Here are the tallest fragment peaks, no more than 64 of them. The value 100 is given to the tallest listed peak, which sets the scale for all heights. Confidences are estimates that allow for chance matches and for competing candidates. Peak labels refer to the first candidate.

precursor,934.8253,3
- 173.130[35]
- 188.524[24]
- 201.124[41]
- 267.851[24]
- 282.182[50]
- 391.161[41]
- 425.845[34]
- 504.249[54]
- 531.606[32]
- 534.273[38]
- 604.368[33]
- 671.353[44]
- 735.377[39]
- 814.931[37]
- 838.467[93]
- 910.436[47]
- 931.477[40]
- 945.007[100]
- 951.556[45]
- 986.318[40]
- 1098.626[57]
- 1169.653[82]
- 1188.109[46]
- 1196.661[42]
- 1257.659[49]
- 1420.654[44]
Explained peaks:
ion	m/z
y5	604.368
y7 +SF	838.467
y8 +L	951.556
y9 +F	1098.626
y10 +A	1169.653
y15^2+	814.931
y17^2+ +FI	945.007
b2 +LS	201.124
b6	671.353
b3-H2O	282.182
a2	173.130
NEF internal	391.161
INEF internal	504.249
Top hit: LSVEEINEFIGSDSLAFLSFDTLKK
Match probability: 0.90
Molecular formula: C128H200N28O42
Calculated mass: 2801.4375 Da
Precursor mass error: +5.9 ppm
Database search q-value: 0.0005
Residues whose order the peaks leave open: L1-S2, V3-I6, N7-E8, F9-I10, G11-L15, S19-F20, D21-K25

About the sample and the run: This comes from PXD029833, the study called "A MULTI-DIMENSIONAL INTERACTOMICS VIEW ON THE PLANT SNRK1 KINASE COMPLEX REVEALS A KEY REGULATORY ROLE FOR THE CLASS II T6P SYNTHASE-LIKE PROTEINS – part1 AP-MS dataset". Species: Arabidopsis thaliana. Digestion enzyme: trypsin.